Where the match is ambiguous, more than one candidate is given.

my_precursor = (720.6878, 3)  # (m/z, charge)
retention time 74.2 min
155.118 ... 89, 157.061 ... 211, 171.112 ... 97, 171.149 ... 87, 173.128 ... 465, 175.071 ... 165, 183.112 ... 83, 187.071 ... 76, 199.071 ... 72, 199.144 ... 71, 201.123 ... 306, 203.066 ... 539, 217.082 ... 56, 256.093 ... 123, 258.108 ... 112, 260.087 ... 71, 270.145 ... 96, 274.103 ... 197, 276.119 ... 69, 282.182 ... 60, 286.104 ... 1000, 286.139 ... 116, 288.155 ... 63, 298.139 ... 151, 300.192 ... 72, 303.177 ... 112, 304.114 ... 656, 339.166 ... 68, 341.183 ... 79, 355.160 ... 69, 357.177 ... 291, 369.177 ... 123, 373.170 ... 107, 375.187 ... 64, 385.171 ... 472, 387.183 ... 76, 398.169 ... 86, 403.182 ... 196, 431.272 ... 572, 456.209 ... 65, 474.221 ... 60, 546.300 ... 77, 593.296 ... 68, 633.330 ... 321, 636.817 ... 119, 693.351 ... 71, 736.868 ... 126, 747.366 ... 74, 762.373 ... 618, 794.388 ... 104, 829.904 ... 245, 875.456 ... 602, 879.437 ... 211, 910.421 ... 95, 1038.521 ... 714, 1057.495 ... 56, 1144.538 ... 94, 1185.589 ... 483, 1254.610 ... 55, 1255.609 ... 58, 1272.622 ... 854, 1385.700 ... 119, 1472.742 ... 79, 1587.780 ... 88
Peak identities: y3 431.272; y4 546.300; y5 633.330; y6 762.373; y7 875.456; y8 1038.521; y9 1185.589; y9²⁺ 593.296; y10 1272.622; y10²⁺ 636.817; y11 1385.700; y11²⁺ 693.351; y12 1472.742; y12²⁺ 736.868; y13 1587.780; y13²⁺ 794.388; y14²⁺ 829.904; y15²⁺ 879.437; b2 203.066; b3 304.114; b4 403.182; y10-H2O 1254.610; b3-H2O 286.104; b4-H2O 385.171; a2 175.071; a3 276.119; a4 375.187; int(VA) 171.112; int(VV-CO) 171.149; int(TV-CO) 173.128; int(TV-H2O) 183.112; int(AD) 187.071; int(DT-H2O) 199.071; int(VV) 199.144; int(TV) 201.123; int(DT) 217.082; int(ADS-H2O) 256.093; int(SLS-H2O) 270.145; int(ADS) 274.103; int(TVV-H2O) 282.182; int(VAD) 286.139; int(SLS) 288.155; int(TVV) 300.192; int(VADS) 373.170; int(SFY) 398.169; y10-H2O+i 1255.609
Matches:
* SDTVVADSLSFYIESDQRK [0.99]
PTMs: none; Explained intensity: 85%; Cleavages seen: 15 of 18; Species: Dreissena polymorpha; Measured neutral mass: 2159.042 Da

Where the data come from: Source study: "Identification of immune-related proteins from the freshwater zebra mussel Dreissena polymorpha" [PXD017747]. Sampled organism(s): Dreissena polymorpha. Proteins were cut into peptides with trypsin. MS used: Q Exactive HF.